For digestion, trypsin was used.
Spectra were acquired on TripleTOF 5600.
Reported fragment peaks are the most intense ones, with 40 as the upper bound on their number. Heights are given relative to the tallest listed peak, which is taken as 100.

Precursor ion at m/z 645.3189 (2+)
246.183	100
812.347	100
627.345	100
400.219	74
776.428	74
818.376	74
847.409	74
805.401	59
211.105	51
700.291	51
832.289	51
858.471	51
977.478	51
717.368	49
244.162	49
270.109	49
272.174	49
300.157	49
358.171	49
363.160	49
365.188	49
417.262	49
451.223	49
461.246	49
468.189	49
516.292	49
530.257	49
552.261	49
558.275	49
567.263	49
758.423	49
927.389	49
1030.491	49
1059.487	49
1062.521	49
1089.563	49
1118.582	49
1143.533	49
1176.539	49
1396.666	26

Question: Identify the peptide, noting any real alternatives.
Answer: LNHLC(+57.02)GADYVK
ID confidence: 0.95

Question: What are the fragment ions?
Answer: [(211.105, "b2-NH3"), (246.183, "y2"), (365.188, "b3"), (461.246, "b4-NH3"), (812.347, "y7"), (1062.521, "y9"), (1143.533, "b10"), (1176.539, "y10")]

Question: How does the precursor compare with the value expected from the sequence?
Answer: The m/z should be 645.3190 in theory, so the error is -0.1 ppm.